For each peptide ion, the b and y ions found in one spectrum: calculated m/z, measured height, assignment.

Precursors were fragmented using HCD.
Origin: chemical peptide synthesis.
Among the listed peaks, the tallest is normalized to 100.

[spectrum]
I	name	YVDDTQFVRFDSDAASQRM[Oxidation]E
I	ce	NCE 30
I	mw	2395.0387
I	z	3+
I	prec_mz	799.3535
(263.1390,29) [b2]
(378.1660,7) [b3]
(451.1969,2) [y3]
(493.1929,5) [b4]
(579.2555,4) [y4]
(594.2406,3) [b5]
(666.2875,10) [y5]
(714.8123,11) [y12++]
(737.3246,8) [y6]
(764.3464,7) [y13++]
(808.3618,11) [y7]
(830.3679,1) [b14++]
(837.8807,16) [y14++]
(869.3676,2) [b7]
(901.9100,13) [y15++]
(923.3887,3) [y8]
(952.4338,23) [y16++]
(1009.9473,17) [y17++]
(1067.4607,100) [y18++]
(1116.9950,13) [y19++]
(1272.5161,2) [y11]

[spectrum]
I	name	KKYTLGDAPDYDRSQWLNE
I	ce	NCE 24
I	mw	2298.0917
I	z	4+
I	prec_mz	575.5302
(129.1022,11) [b2++]
(148.0604,66) [y1]
(257.1972,1) [b2]
(262.1034,70) [y2]
(317.6998,3) [b5++]
(375.1874,6) [y3]
(403.7240,6) [b7++]
(420.2605,1) [b3]
(439.2425,18) [b8++]
(487.7689,4) [b9++]
(508.5878,3) [b13+++]
(521.3082,1) [b4]
(537.5985,3) [b14+++]
(545.2824,16) [b10++]
(561.2667,3) [y4]
(580.2847,68) [b15+++]
(626.8140,4) [b11++]
(634.3923,3) [b5]
(642.3111,91) [b16+++]
(680.0058,18) [b17+++]
(684.3275,3) [b12++]
(711.8179,2) [y11++]
(718.0201,18) [b18+++]
(762.3781,1) [b13++]
(805.8941,4) [b14++]
(806.4407,7) [b7]
(869.9234,100) [b15++]
(877.4778,16) [b8]
(962.9630,68) [b16++]
(1019.5051,9) [b17++]
(1089.5575,1) [b10]

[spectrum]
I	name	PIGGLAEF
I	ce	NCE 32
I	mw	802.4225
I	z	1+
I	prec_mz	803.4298
(166.0863,8) [y1]
(211.1441,37) [b2]
(268.1656,33) [b3]
(295.1288,9) [y2]
(325.1870,100) [b4]
(366.1660,7) [y3]
(438.2711,53) [b5]
(509.3082,46) [b6]
(593.2930,6) [y6]
(638.3508,31) [b7]

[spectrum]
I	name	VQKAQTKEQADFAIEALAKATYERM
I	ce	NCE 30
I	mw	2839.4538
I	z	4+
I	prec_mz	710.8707
(150.0583,3) [y1]
(228.1343,55) [b2]
(306.1594,6) [y2]
(356.2292,6) [b3]
(427.2664,6) [b4]
(435.2020,3) [y3]
(449.7262,13) [y7++]
(457.2587,6) [b8++]
(485.2448,10) [y8++]
(521.2880,6) [b9++]
(541.7868,6) [y9++]
(555.3250,3) [b5]
(556.8066,6) [b10++]
(563.2932,3) [b15+++]
(577.3054,13) [y10++]
(598.2654,10) [y4]
(614.3200,10) [b11++]
(641.8267,13) [y11++]
(656.3726,3) [b6]
(687.8542,6) [b12++]
(698.3687,16) [y12++]
(699.3130,19) [y5]
(723.3728,16) [b13++]
(729.0368,6) [y19+++]
(733.8872,19) [y13++]
(762.7194,10) [y20+++]
(770.3502,52) [y6]
(779.9149,10) [b14++]
(784.4676,3) [b7]
(805.4055,10) [y21+++]
(807.4214,19) [y14++]
(829.0846,58) [y22+++]
(844.4361,16) [b15++]
(864.9349,16) [y15++]
(871.7829,100) [y23+++]
(879.9547,23) [b16++]
(898.4451,26) [y7]
(900.4535,29) [y16++]
(914.4691,6) [y24+++]
(936.4967,3) [b17++]
(964.4827,13) [y17++]
(969.4822,23) [y8]
(1029.0040,13) [y18++]
(1082.5663,6) [y9]
(1153.6034,6) [y10]
(1282.6460,6) [y11]

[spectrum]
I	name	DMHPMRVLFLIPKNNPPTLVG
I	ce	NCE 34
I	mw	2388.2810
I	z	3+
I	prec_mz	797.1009
(175.1077,47) [y2]
(247.0747,2) [b2]
(288.1918,4) [y3]
(384.1336,85) [b3]
(384.6676,9) [b6++]
(434.2018,12) [b7++]
(486.2922,6) [y5]
(490.7439,42) [b8++]
(518.7929,5) [y10++]
(564.2781,90) [b9++]
(583.3450,56) [y6]
(620.8201,100) [b10++]
(677.3621,32) [b11++]
(846.9575,5) [b14++]
(867.3964,3) [b7]
(903.9789,15) [b15++]
(952.5053,3) [b16++]
(980.4805,10) [b8]
(1003.5846,7) [y18++]
(1036.5786,23) [y10]
(1051.5555,8) [b18++]
(1108.0975,6) [b19++]
(1127.5488,16) [b9]
(1240.6329,22) [b10]
(1353.7170,23) [b11]

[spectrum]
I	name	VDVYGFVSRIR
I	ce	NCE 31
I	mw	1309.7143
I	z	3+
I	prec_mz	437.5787
(175.1190,12) [y1]
(215.1026,21) [b2]
(288.2030,2) [y2]
(314.1711,2) [b3]
(315.7059,2) [y5++]
(389.2401,3) [y6++]
(417.7509,33) [y7++]
(499.2825,73) [y8++]
(531.3362,2) [y4]
(548.8167,83) [y9++]
(606.3302,100) [y10++]
(630.4045,2) [y5]
(834.4944,5) [y7]
(997.5578,1) [y8]

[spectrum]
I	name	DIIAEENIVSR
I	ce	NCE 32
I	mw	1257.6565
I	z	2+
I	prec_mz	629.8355
(175.1190,7) [y1]
(229.1183,40) [b2]
(262.1510,10) [y2]
(342.2024,14) [b3]
(361.2194,10) [y3]
(413.2395,4) [b4]
(474.3035,4) [y4]
(515.7800,2) [y9++]
(542.2820,1) [b5]
(588.3464,15) [y5]
(717.3890,22) [y6]
(846.4316,45) [y7]
(898.4517,1) [b8]
(917.4687,100) [y8]
(1030.5527,31) [y9]

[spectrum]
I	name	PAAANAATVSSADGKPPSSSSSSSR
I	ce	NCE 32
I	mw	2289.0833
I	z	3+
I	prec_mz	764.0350
(169.0972,19) [b2]
(175.1190,3) [y1]
(240.1343,23) [b3]
(311.1714,10) [b4]
(425.2143,5) [b5]
(436.2150,1) [y4]
(441.2016,7) [y9++]
(489.7280,62) [y10++]
(496.2514,6) [b6]
(523.2471,2) [y5]
(553.7755,2) [y11++]
(567.2885,4) [b7]
(582.2862,4) [y12++]
(610.2791,3) [y6]
(668.3362,4) [b8]
(675.3182,1) [y14++]
(697.3111,3) [y7]
(718.8342,2) [y15++]
(762.3502,7) [y16++]
(767.4046,2) [b9]
(784.3431,4) [y8]
(811.8845,5) [y17++]
(854.4366,1) [b10]
(862.4083,8) [y18++]
(881.3959,25) [y9]
(897.9269,12) [y19++]
(933.4454,6) [y20++]
(978.4487,100) [y10]
(990.4669,9) [y21++]
(1025.9855,7) [y22++]
(1061.5040,9) [y23++]
(1097.0226,6) [y24++]
(1106.5437,1) [y11]
(1127.5327,2) [b13]
(1163.5651,7) [y12]
(1184.5542,1) [b14]
(1278.5920,4) [y13]
(1312.6492,1) [b15]
(1349.6292,2) [y14]
(1436.6611,2) [y15]
(1523.6932,4) [y16]
(1622.7616,1) [y17]

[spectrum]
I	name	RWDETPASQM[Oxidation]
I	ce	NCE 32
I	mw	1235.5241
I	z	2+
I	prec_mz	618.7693
(166.0532,100) [y1]
(294.1118,16) [y2]
(343.1877,4) [b2]
(381.1439,21) [y3]
(393.1825,3) [b6++]
(428.7010,2) [b7++]
(458.2146,24) [b3]
(472.2170,6) [b8++]
(549.2337,33) [y5]
(587.2573,37) [b4]
(650.2814,4) [y6]
(688.3049,96) [b5]
(785.3577,4) [b6]
(856.3948,66) [b7]
(943.4268,38) [b8]
(1071.4854,38) [b9]